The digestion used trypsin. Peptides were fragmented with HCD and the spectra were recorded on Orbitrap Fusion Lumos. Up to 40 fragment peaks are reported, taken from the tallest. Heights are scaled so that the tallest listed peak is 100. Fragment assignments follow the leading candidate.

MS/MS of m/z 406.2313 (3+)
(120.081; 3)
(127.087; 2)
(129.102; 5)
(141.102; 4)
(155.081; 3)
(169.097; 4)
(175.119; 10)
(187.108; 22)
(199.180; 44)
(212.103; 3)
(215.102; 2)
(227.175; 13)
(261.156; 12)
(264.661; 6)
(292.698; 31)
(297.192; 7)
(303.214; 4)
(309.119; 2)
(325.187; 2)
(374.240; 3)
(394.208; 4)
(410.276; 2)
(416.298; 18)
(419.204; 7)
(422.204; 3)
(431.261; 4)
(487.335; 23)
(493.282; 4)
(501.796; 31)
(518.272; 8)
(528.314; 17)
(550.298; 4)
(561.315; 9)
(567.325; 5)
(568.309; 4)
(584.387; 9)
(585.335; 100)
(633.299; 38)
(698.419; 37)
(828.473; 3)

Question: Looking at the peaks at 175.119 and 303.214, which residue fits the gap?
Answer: Between the peaks lies a gap of 128.095, matching lysine (K), for which the residue mass is 128.095.

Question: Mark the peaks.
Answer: 175.119 y1, 303.214 y2, 416.298 y3, 487.335 y4, 584.387 y5, 292.698 y5++, 501.796 y8++, 215.102 b2, 518.272 b4, 633.299 b5, 493.282 y8-NH3++, 187.108 a2, 410.276 PALK internal, 419.204 FRD internal, 120.081 Imm-F

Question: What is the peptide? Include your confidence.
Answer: DVFRDPALKR (very strong)
Another precursor seems to contribute: ILGPGLNK, 2+, precursor 406.26. Ions: 227.175 b2, 261.156 y2, 374.240 y3, 431.261 y4, 528.314 y5, 585.335 y6, 698.419 y7